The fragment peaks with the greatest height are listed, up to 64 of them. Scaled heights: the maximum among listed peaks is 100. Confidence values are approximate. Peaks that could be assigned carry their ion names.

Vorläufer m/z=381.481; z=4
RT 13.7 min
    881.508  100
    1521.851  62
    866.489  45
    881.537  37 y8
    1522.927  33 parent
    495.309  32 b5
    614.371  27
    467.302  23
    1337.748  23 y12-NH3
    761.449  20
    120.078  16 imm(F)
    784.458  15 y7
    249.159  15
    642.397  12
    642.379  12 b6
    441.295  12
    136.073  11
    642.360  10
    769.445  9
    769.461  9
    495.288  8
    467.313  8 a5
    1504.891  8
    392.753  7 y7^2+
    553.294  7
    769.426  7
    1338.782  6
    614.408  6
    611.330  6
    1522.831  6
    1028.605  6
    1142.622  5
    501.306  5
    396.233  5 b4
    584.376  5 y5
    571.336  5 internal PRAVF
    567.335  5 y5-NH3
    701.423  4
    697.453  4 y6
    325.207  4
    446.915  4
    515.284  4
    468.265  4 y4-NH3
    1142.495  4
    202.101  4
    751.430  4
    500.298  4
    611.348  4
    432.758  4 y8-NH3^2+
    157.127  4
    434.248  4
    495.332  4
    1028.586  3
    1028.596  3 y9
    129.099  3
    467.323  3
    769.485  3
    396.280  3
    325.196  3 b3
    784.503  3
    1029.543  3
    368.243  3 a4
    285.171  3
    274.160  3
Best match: APRAVFPSIVGRPR - firm
Calculated monoisotopic mass: 1521.8892 Da | Explained intensity: 31% | Cleavages seen: 7 of 13 | Measured neutral mass: 1521.895 Da

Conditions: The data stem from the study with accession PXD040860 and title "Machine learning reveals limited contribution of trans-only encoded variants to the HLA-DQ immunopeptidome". Organism(s): Homo sapiens. The sample: run type: fraction series; strain: IHW09075; material: HLA-homozygous B lymphoblastoid cells; medium: RPMI with 15% fetal bovine serum and sodium pyruvate; extract: HLA-DQ-bound peptides (SPVL3 antibody affinity eluate); fraction: RP-HPLC fraction 20. Digestion protocol: none (no protease). Tandem mass spectra were obtained on TripleTOF 5600.